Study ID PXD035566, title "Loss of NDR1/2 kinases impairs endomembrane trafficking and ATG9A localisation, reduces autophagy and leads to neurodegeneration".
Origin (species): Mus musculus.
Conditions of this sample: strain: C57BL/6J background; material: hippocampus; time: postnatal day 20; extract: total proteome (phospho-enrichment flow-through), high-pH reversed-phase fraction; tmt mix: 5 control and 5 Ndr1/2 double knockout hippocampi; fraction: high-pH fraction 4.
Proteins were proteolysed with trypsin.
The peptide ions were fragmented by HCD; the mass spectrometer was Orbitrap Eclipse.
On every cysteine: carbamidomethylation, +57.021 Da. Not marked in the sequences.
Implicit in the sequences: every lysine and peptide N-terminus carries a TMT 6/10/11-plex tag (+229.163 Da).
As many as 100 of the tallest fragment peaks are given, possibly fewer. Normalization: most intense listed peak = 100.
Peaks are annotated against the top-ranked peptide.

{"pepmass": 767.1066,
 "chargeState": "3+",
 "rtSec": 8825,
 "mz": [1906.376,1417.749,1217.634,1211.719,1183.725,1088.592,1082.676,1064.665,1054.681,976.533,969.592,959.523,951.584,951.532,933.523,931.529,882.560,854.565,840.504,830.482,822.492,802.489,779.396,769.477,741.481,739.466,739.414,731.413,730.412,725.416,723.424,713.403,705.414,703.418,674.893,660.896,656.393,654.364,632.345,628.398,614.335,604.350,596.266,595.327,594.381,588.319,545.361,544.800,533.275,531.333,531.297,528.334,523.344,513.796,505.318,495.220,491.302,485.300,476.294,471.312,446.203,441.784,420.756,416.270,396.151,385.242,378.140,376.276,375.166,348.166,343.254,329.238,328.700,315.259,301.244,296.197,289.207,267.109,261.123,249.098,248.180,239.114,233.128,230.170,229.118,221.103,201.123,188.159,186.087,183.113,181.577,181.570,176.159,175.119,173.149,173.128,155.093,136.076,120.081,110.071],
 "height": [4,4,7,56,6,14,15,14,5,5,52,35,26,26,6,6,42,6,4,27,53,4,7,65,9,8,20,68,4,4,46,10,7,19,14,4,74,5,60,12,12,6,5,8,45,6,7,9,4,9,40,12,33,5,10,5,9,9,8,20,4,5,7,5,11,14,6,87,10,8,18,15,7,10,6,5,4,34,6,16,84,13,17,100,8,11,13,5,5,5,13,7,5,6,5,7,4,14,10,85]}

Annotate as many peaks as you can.
110.071 → Imm-H
120.081 → Imm-F
173.128 → int(LS-CO)
183.113 → int(LS-H2O)
186.087 → int(QG)
201.123 → int(LS)
229.118 → int(EV)
230.170 → intact tag
239.114 → int(EH-CO)
249.098 → int(EH-H2O)
267.109 → int(EH)
315.259 → a1
343.254 → b1
376.276 → y1
378.140 → int(EHE-H2O)
396.151 → int(EHE)
471.312 → b2
495.220 → int(EHEV)
523.344 → y2
528.334 → b3
544.800 → y7²⁺
594.381 → y3
628.398 → a4
656.393 → b4
674.893 → b10²⁺
705.414 → y4-H2O
723.424 → y4
730.412 → b11-H2O²⁺
739.414 → b11²⁺
741.481 → a5
769.477 → b5
822.492 → y5
854.565 → a6
882.560 → b6
933.523 → y6-H2O
951.532 → y6
951.584 → b7-H2O
969.592 → b7
1054.681 → a8
1064.665 → b8-H2O
1082.676 → b8
1088.592 → y7
1183.725 → a9
1211.719 → b9
1217.634 → y8
1417.749 → y10

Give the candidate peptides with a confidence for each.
{"LQGQLLSIEHEVEAFK": "confident, 99%"}

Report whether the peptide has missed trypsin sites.
Zero.

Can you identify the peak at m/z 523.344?
The signal at m/z 523.344 corresponds to y2, namely the last 2 residues (FK), charge 1+.

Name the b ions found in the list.
b1, b2, b3, b4, b5, b6, b7, b8, b9, b10 and b11.

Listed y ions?
y1, y2, y3, y4, y5, y6, y7, y8 and y10.